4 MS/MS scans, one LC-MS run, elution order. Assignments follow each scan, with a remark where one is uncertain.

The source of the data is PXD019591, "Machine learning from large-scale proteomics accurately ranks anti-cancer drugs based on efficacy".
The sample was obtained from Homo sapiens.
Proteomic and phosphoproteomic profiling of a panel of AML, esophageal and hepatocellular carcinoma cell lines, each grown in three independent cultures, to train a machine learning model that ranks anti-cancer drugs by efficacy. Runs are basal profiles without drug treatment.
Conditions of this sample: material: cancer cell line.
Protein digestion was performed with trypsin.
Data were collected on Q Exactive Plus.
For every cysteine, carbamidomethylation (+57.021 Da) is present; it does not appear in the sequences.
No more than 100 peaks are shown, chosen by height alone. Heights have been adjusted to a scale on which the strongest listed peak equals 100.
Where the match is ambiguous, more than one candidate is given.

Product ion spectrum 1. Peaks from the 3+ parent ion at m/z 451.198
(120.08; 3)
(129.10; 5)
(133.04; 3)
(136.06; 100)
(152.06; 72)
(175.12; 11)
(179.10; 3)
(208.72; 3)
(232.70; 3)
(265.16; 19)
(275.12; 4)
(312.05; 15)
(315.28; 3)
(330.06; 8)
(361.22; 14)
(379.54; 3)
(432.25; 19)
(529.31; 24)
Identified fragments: 175.12 is y1 +R, 361.22 is y3 +SV, 432.25 is y4 +A, 529.31 is y5 +P, 265.16 is y5^2+, 133.04 is a1
Ranked matches: {"CSLHSAS(ph)PASVR": 0.50, "CSLHS(ph)ASPASVR": 0.25, "CS(ph)LHSASPASVR": 0.15}
Too few site-determining ions to place the modification firmly.
From protein: NHS-like protein 3 (NHSL3, Q9P206)
Neutral mass: 1350.572 Da

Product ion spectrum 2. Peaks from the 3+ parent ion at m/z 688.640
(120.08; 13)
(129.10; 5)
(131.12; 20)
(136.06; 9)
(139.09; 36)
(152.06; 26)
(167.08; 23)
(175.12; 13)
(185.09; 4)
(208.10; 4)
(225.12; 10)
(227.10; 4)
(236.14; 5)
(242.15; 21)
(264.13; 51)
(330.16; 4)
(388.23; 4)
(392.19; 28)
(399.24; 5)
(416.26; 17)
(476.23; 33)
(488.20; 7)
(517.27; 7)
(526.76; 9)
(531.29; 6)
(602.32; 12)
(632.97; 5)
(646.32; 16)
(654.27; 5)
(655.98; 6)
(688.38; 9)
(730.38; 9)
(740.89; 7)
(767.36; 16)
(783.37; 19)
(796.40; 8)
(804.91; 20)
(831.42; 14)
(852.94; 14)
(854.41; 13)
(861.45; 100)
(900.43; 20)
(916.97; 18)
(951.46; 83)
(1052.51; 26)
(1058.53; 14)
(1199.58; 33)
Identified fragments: 175.12 is y1 +R, 388.23 is y3 +NV, 517.27 is y4 +E, 646.32 is y5 +E, 783.37 is y6 +H, 392.19 is y6^2+, 854.41 is y7 +A, 951.46 is y8 +P, 476.23 is y8^2+, 1052.51 is y9 +T, 526.76 is y9^2+, 1199.58 is y10 +F, 900.43 is y16^2+, 632.97 is y17^3+ +P, 167.08 is b2-98, 264.13 is b3-98, 654.27 is b7-98, 767.36 is b8-98, 655.98 is prec-98^3+, 185.09 is internal-PS, 330.16 is internal-SEI, 488.20 is internal-PSSSE, 120.08 is F immonium
Ranked matches: {"S(ph)PPSSSEIFTPAHEENVR": 0.90}
Mods: phosphorylation on S1
Share of listed intensity explained: 53%
From protein: Mapk-regulated corepressor-interacting protein 1 (MCRIP1, C9JLW8)
Neutral mass: 2062.898 Da

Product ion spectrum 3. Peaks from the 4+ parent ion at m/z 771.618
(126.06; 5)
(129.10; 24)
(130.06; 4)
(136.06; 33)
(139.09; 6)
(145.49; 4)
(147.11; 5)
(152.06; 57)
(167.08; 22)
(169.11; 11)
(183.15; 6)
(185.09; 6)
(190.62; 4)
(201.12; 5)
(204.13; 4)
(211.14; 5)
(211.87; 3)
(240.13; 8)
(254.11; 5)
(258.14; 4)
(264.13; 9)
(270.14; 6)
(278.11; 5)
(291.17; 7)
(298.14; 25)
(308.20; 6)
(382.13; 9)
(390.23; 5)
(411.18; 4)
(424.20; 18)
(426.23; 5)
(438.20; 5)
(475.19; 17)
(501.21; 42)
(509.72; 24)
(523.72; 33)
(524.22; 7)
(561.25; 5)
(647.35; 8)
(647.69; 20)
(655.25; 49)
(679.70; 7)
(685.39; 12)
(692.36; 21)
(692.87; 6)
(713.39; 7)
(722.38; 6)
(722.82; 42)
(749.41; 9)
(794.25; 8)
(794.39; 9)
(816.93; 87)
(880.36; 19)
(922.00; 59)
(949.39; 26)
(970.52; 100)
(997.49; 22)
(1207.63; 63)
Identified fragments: 147.11 is y1 +K, 204.13 is y2 +G, 291.17 is y3 +S, 390.23 is y4 +V, 997.49 is y10, 1207.63 is y12 +PI, 816.93 is y16^2+, 922.00 is y18^2+ +PL, 970.52 is y19^2+ +P, 647.35 is y19^3+, 679.70 is y20^3+ +P, 411.18 is b3 +CLH, 655.25 is b5 +ED, 880.36 is b7 +PQ, 129.10 is y1-18, 949.39 is b8-98, 475.19 is b8-98^2+, 523.72 is b9-98^2+, 183.15 is internal-PL-28, 201.12 is internal-TV, 211.14 is internal-PL, 240.13 is internal-EK-18, 258.14 is internal-EK, 298.14 is internal-PAE, 308.20 is internal-PPL, 382.13 is internal-HED, 426.23 is internal-PAEK, 524.22 is b9-98^2+ isotope
Ranked matches: {"CLHEDPQS(ph)PPPLPAEKPIGNTFSTVSGK": 0.90}
Mods: phosphorylation on S8
Share of listed intensity explained: 60%
From protein: SH3 domain-containing protein 19 (SH3D19, Q5HYK7)
Neutral mass: 3082.443 Da

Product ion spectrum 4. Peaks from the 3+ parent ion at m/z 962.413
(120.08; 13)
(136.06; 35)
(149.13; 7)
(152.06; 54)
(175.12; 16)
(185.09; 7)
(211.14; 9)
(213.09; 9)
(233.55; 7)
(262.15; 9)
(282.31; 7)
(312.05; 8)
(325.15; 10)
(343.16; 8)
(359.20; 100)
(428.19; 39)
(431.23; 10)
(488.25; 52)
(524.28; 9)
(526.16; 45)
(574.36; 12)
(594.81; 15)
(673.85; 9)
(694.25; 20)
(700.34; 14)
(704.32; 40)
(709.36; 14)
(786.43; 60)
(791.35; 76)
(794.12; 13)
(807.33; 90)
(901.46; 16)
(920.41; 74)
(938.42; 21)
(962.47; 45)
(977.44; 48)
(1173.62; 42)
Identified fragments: 175.12 is y1 +R, 262.15 is y2 +S, 359.20 is y3 +P, 488.25 is y4 +E, 704.32 is y6 +SE, 791.35 is y7 +S, 938.42 is y8 +F, 526.16 is b4, 694.25 is b6 +PA, 807.33 is b7 +L, 920.41 is b8 +I, 977.44 is b9 +G, 428.19 is b4-98, 709.36 is b7-98, 185.09 is internal-PS, 213.09 is internal-DP, 120.08 is F immonium
Ranked matches: {"RS(ph)SDPALIGLSTSVS(ph)DSNFSSEEPSR": 0.15, "RSS(ph)DPALIGLSTSVS(ph)DSNFSSEEPSR": 0.15, "RS(ph)SDPALIGLSTSVSDS(ph)NFSSEEPSR": 0.10, "RS(ph)SDPALIGLSTS(ph)VSDSNFSSEEPSR": 0.10}
Too few site-determining ions to place the modification firmly.
Neutral mass: 2884.217 Da